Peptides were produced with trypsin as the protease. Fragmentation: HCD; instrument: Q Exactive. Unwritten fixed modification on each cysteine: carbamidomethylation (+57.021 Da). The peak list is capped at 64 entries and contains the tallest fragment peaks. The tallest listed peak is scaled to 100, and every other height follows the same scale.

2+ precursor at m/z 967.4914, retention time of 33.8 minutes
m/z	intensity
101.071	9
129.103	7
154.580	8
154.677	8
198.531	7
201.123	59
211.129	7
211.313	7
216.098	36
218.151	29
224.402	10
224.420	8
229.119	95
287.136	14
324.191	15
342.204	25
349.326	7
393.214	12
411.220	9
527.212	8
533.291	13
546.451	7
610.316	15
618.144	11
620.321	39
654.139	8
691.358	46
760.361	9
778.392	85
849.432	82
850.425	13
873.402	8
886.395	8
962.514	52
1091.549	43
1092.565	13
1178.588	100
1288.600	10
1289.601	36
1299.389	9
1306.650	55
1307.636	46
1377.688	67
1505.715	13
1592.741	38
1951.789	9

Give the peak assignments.
mz,ion
218.151,y2+
533.291,y5+
620.321,y6+
691.358,y7+
778.392,y8+
849.432,y9+
962.514,y10+
1091.549,y11+
1178.588,y12+
1306.650,y13+
1377.688,y14+
1505.715,y15+
229.119,b2+
342.204,b3+
129.103,y1-H2O+
1289.601,y13-NH3+
324.191,b3-H2O+
411.220,b4-H2O+
610.316,b6-H2O+
201.123,a2+
216.098,int SQ
287.136,int SQA
101.071,imm. Q

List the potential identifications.
EVLSQAQSELASASTDVAK [99%]

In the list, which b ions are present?
b2 and b3.

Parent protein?
ATP synthase F1 complex delta/epsilon subunit N-terminal domain-containing protein (ANN_15058, A0ABQ8SZ93), residues 104 to 122.

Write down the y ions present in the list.
y2, y5, y6, y7, y8, y9, y10, y11, y12, y13, y14 and y15.

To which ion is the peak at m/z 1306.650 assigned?
At m/z 1306.650 the ion is y13+, which denotes the last 13 residues (QSELASASTDVAK), charge 1+.